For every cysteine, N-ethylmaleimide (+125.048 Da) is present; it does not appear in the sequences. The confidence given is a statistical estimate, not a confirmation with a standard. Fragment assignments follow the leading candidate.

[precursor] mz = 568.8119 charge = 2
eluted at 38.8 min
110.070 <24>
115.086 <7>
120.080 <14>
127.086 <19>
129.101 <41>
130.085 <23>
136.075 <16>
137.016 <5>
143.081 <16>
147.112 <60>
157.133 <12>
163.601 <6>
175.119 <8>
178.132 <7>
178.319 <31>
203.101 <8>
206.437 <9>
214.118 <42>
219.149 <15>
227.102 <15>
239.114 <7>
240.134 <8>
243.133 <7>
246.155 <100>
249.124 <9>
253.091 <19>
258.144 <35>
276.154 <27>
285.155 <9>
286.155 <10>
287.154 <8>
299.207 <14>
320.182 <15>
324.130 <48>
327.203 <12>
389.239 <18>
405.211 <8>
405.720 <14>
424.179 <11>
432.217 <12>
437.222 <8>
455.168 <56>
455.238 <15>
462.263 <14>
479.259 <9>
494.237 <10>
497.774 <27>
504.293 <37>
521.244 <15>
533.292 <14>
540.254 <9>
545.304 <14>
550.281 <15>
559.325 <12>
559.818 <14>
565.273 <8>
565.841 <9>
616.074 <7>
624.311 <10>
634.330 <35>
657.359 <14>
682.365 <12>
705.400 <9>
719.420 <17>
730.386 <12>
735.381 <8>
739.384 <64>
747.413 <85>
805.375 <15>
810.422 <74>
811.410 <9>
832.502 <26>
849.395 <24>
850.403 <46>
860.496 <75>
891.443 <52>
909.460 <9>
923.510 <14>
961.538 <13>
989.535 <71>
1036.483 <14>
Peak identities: y1 175.119, y2 246.155, y4 432.217, y5 545.304, y6 682.365, y7 739.384, y8 810.422, y8²⁺ 405.720, y9 923.510, y9²⁺ 462.263, y10²⁺ 497.774, y11²⁺ 533.292, b2 143.081, b3 214.118, b4 327.203, b8 705.400, a2 115.086, a4 299.207, parent-H2O²⁺ 559.818, immonium H 110.070
Possible sequences:
1. AAAIAGHLADAR: 0.99
PTMs: none
Chemical formula: C48H81N17O15
Mass error: -0.5 ppm
Share of listed intensity explained: 29%
Backbone bonds with an ion: 10 of 11
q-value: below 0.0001
Observed mass: 1135.609 Da
Cleavage: one end was not made by the enzyme
Order not shown by the fragments: A9-D10

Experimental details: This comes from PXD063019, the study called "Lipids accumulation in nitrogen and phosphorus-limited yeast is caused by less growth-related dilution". Species in the dataset: Yarrowia lipolytica and Rhodotorula toruloides. Conditions of this sample: strain: IFO0880; material: cells; method: label-free data-dependent acquisition, Orbitrap Fusion Lumos. Digestion protease: trypsin. Ions fragmented via HCD.